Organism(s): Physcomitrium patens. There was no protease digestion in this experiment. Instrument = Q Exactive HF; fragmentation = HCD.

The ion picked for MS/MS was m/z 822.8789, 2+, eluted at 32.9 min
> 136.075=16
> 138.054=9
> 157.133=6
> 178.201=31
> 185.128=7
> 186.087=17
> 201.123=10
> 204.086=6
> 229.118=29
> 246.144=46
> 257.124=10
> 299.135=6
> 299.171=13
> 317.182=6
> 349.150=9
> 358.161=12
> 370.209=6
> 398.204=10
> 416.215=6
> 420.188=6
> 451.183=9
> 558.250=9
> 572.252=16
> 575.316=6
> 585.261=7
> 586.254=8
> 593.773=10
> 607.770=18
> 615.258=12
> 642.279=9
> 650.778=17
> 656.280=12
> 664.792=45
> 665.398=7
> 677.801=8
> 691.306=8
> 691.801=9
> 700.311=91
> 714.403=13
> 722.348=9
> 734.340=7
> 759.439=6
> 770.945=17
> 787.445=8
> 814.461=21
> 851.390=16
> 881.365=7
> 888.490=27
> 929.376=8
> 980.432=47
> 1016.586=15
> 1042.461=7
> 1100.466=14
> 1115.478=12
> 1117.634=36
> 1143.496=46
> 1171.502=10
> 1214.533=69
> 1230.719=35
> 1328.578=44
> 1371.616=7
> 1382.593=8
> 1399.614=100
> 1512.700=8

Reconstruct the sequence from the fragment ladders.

The 2+ precursor ion, m/z 822.8789, has neutral mass 1643.743 Da.

b ions: N-terminus first, starting mass one proton (1.007):
b2 229.118: +228.111 = a gap consistent with D + L/I, or E + V, or M + P
b3 358.161: +129.043 = E
b 722.348: +364.187 = residues left unassigned
b 851.390: +129.042 = E
b 980.432: +129.042 = E
b 1143.496: +163.064 = Y
b 1214.533: +71.037 = A
b 1328.578: +114.045 = N
b 1399.614: +71.036 = A
b 1512.700: +113.086 = L/I
Spacing between the final b ion and MH+ minus water: 114.04 = N

From these steps alone: {228.111}E{364.187}EEYANALN. Read L as L or I.

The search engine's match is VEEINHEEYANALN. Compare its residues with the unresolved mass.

Gap 228.111 -> VE (228.111)
Gap 364.187 -> INH (364.186)
The whole peptide comes to 1643.743 Da, against 1643.743 measured.

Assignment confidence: 99%
Annotated peaks:
  246.14 y2
  317.18 y3
  229.12 b2
  358.16 b3
  722.35 b6
  851.39 b7
  980.43 b8
  1143.50 b9
  572.25 b9++
  1214.53 b10
  607.77 b10++
  1328.58 b11
  664.79 b11++
  1399.61 b12
  700.31 b12++
  1512.70 b13
  299.17 y3-H2O
  1042.46 y9-H2O
  656.28 b11-NH3++
  1382.59 b12-NH3
  691.31 b12-H2O++
  691.80 b12-NH3++
  201.12 a2
  1371.62 a12
  157.13 internal AL-CO
  185.13 internal AL
  186.09 internal AN
  257.12 internal ANA
  349.15 internal YAN
  370.21 internal ANAL
  420.19 internal YANA
  136.08 imm Y
Apparently also in the isolation window: GASTVLTKTQNIGRIS, charge 2, m/z 823.47; its peaks: b5 416.22, y7 787.45, y8 888.49, y9 1016.59, y10 1117.63, y11 1230.72